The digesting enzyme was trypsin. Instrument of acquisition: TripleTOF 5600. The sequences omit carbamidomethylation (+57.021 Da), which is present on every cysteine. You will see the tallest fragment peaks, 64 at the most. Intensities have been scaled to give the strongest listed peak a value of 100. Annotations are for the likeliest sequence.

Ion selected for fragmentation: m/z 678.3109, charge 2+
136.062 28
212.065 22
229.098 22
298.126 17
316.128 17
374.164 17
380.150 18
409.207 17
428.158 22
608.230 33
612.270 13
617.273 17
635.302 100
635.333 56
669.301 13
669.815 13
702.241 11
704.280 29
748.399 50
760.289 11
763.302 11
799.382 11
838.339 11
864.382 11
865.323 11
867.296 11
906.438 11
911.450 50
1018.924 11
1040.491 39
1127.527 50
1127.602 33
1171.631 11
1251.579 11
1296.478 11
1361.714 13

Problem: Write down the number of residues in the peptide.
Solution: 11 residues long.

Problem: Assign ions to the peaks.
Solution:
409.207 → y3+ +FDK
635.302 → y5+ +PE
911.450 → y7+ +YI
1040.491 → y8+ +E
1127.527 → y9+ +S
316.128 → b3+ +NNS
608.230 → b5+ +EY
212.065 → b2-NH3+
704.280 → b6-NH3+
669.301 → precursor-H2O++

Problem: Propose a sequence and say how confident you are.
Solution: NNSEYIPEFDK
Posterior probability: 0.99
Also possible: none close

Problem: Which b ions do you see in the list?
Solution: b3 and b5.

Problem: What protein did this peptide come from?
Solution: Lipid A biosynthesis myristoyltransferase (lpxM, P24205), residues 6 to 16.

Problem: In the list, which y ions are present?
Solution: y3, y5, y7, y8 and y9.

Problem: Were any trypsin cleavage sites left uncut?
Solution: Zero missed sites.